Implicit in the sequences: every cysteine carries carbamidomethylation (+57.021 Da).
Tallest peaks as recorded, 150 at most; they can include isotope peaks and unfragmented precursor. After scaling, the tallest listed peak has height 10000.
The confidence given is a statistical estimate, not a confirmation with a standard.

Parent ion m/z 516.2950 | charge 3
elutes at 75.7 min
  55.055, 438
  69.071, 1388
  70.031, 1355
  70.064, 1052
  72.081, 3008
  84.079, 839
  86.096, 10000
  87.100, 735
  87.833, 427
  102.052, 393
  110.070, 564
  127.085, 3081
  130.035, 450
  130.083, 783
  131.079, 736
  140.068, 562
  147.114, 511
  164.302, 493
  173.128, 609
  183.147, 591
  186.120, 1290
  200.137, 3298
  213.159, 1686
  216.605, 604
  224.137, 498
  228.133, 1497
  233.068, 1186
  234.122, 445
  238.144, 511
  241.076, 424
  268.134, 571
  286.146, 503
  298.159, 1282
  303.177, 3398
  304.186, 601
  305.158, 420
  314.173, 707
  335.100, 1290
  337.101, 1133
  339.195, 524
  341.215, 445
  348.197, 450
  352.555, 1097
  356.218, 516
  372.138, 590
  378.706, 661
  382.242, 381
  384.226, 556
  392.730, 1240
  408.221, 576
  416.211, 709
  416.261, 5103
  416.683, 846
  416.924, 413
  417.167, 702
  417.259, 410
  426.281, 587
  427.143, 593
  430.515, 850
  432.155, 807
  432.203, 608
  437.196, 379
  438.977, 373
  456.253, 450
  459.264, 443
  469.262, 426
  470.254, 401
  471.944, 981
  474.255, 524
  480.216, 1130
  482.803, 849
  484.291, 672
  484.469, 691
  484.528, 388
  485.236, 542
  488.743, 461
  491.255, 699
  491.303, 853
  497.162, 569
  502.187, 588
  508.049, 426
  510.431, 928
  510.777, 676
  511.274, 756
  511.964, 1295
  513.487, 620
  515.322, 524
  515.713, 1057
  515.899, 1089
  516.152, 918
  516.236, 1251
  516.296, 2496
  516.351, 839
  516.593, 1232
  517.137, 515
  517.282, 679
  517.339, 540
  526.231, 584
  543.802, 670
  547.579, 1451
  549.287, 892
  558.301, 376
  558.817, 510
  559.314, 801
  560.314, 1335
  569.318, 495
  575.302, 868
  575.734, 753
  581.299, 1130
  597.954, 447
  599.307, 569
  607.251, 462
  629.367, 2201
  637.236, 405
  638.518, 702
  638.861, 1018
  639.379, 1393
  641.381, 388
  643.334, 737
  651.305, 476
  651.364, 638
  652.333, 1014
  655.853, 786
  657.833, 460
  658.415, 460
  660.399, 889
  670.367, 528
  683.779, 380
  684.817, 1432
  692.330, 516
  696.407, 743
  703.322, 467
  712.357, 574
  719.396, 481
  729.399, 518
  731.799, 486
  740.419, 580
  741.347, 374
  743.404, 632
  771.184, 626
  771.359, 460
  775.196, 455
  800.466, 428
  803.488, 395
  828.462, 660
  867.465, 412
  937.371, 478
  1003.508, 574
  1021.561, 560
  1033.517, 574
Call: NLLSVGYK(carb)NVIGAR
Estimated confidence: 85%
Next best: another sequence or form [15%]
Precursor mass error: +0.3 ppm | Bond coverage: 9 of 13 | Precursor neutral mass: 1545.863 Da
Fragment annotation: 303.177 y3 +GAR; 416.261 y4 +I; 629.367 y6 +NV; 800.466 y7 +K(carb); 510.777 y9^2 +GY; 560.314 y10^2 +V; 228.133 b2 +NL; 341.215 b3 +L; 651.364 b12^2; 286.146 y3-17; 1003.508 y9-17; 729.399 b7-18; 200.137 a2; 516.296 prec^3; 72.081 imm. V; 86.096 imm. L/I; 87.100 imm. L/I isotope; 511.274 y9^2 isotope

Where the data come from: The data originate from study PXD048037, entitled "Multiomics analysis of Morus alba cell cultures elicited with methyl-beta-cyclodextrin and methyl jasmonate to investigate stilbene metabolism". In terms of species, the sample is from Morus alba. The sample: material: suspension culture cells; extract: total protein, phenol extraction, tryptic digest. Digestion of the proteins employed trypsin. For these measurements the instrument was 6550 iFunnel Q-TOF LC/MS and fragmentation was done by CID.